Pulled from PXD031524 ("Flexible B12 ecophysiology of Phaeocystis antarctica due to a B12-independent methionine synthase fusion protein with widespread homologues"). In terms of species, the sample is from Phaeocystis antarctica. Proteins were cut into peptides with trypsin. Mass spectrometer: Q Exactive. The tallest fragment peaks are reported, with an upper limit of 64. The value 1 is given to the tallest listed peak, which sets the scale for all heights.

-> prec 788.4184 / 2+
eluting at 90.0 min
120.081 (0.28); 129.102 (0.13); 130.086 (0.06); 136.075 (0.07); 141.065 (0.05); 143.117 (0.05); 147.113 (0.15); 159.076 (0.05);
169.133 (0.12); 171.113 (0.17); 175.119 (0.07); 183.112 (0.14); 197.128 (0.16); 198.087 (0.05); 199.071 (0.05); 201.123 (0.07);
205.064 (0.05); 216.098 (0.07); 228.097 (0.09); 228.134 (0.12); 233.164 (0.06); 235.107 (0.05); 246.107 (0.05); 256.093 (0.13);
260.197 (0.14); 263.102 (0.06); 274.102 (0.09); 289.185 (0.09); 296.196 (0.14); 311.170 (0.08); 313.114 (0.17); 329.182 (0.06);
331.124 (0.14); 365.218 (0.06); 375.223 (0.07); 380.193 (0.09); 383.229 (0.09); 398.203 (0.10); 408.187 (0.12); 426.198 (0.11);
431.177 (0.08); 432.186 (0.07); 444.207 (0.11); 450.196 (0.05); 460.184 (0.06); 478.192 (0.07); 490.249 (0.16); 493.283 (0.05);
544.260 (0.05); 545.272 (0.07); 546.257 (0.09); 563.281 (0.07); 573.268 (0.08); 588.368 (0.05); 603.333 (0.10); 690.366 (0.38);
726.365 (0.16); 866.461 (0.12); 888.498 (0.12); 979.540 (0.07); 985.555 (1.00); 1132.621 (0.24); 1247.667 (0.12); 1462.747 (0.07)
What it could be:
1. LGGTDFPVVSIDDLK | confident, 99%
Elemental formula: C71H114N16O24
Mass error: +1.9 ppm
Matched intensity: 71%
Backbone bonds with an ion: 13 of 14
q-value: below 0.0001
Order not shown by the fragments: none
Fragment ions: 147.113 y1+; 260.197 y2+; 375.223 y3+; 490.249 y4+; 603.333 y5+; 690.366 y6+; 888.498 y8+; 985.555 y9+; 493.283 y9++; 1132.621 y10+; 1462.747 y14+; 171.113 b2+; 228.134 b3+; 329.182 b4+; 444.207 b5+; 129.102 y1-H2O+; 130.086 y1-NH3+; 311.170 b4-H2O+; 426.198 b5-H2O+; 573.268 b6-H2O+; 143.117 a2+; 141.065 internal-GT-H2O; 159.076 internal-GT; 169.133 internal-PV-CO; 183.112 internal-SI-H2O; 197.128 internal-PV; 198.087 internal-GGT-H2O; 201.123 internal-SI; 216.098 internal-GGT; 235.107 internal-DF-CO; 256.093 internal-GTD-H2O; 263.102 internal-DF; 274.102 internal-GTD; 296.196 internal-PVV; 331.124 internal-GGTD; 383.229 internal-PVVS; 431.177 internal-SIDD; 120.081 imm. F